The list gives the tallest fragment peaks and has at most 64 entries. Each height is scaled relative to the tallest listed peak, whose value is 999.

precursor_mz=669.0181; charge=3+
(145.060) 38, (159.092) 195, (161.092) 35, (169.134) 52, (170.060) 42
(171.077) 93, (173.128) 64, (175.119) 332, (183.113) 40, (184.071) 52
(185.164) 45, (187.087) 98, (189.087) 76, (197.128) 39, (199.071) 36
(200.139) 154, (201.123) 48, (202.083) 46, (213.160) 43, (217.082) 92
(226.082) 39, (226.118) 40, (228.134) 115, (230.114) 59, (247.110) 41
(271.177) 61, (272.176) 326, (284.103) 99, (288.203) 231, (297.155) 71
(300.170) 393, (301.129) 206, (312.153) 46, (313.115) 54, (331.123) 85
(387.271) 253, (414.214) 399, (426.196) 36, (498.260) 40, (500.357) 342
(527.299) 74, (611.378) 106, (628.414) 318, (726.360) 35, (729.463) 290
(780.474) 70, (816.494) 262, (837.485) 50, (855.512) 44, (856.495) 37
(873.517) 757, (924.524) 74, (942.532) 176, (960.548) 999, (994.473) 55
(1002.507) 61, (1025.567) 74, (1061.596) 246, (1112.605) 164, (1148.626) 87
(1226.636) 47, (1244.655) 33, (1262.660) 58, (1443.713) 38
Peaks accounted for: 175.119 is y1, 288.203 is y2, 387.271 is y3, 500.357 is y4, 628.414 is y5, 729.463 is y6, 816.494 is y7, 873.517 is y8, 960.548 is y9, 1061.596 is y10, 1148.626 is y11, 1262.660 is y12, 300.170 is b2, 414.214 is b3, 527.299 is b4, 271.177 is y2-NH3, 855.512 is y8-H2O, 856.495 is y8-NH3, 942.532 is y9-H2O, 1244.655 is y12-H2O, 272.176 is a2, 145.060 is SG internal, 161.092 is ST-CO internal, 171.077 is ST-H2O internal, 173.128 is LS-CO internal, 183.113 is LS-H2O internal, 184.071 is NS-H2O internal, 185.164 is LV-CO internal, 189.087 is ST internal, 199.071 is SE-H2O internal, 200.139 is NL-CO internal, 201.123 is LS internal, 202.083 is NS internal, 213.160 is LV internal, 217.082 is SE internal, 228.134 is NL internal, 230.114 is TQ internal, 301.129 is WN internal, 313.115 is SEN-H2O internal, 331.123 is SEN internal, 159.092 is imm(W)
Peptide call: IWNLSENSTSGSTQLVLR (firm)
Mods: none | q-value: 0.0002 | Protein match: F-box-like/WD repeat-containing protein TBL1XR1 (TBL1XR1, Q9BZK7) | Organism: Homo sapiens

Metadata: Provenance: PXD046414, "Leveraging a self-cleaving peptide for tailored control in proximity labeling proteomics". The sample under study is from Homo sapiens. Recorded for this sample: material: cells; extract: streptavidin pull-down of biotinylated proteins. The proteins were cleaved with trypsin. The spectra were recorded on Q Exactive HF. Note that fragments of known charge are reported as if singly charged.